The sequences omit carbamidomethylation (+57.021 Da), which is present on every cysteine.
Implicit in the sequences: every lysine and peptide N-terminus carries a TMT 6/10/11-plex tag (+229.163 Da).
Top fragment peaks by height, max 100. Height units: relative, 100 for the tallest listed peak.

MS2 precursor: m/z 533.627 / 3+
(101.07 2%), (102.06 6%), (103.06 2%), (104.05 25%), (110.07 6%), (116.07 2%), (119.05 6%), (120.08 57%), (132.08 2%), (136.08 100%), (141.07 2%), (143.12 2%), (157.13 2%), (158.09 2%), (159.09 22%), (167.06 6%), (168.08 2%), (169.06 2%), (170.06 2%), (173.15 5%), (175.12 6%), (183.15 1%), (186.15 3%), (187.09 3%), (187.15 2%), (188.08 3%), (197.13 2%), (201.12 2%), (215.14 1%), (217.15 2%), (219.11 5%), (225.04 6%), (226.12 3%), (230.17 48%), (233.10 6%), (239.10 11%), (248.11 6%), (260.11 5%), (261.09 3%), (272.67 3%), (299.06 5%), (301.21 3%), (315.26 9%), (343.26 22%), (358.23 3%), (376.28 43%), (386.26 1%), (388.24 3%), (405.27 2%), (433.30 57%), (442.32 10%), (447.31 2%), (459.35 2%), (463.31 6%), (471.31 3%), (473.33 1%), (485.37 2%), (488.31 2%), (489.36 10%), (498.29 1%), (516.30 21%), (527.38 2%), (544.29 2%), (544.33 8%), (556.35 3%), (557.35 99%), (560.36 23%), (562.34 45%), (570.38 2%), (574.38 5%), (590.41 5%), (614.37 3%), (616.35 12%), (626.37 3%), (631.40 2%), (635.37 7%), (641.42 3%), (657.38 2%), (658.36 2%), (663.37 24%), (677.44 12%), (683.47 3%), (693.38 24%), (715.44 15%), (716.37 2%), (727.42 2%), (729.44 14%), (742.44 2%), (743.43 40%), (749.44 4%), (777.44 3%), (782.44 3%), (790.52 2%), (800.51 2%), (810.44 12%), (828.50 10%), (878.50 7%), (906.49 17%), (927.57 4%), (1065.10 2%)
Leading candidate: IVDWYMEGK, 99%
Chemical formula: C69[13C]8H117N13[15N]2O19S; Backbone bonds with an ion: 8 of 8; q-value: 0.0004; From protein: S-(hydroxymethyl)glutathione dehydrogenase (adhC, Q0K1Y8); Observed mass: 1597.859 Da; Residues the ladder does not order: none
Ion assignments:
102.06  imm E
104.05  imm M
136.08  imm Y
159.09  imm W
217.15  y2^2
230.17  cleaved tag
233.10  internal ME-CO
261.09  internal ME
272.67  y3-H2O^2
315.26  a1
343.26  b1
376.28  y1
433.30  y2
442.32  b2
544.33  y3-H2O
557.35  b3
562.34  y3
693.38  y4
715.44  a4
743.43  b4
878.50  a5
906.49  b5

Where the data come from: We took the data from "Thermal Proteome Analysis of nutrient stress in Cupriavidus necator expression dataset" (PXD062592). The sample was sourced from Cupriavidus necator H16. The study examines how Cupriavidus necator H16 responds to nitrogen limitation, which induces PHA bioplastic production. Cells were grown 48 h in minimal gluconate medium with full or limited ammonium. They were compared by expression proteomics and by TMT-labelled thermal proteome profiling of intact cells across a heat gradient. Proteins were subjected to digestion with trypsin. Instrument: Q Exactive. These are deconvoluted peaks, so an ion of higher charge, the precursor included, can appear at its 1+ m/z.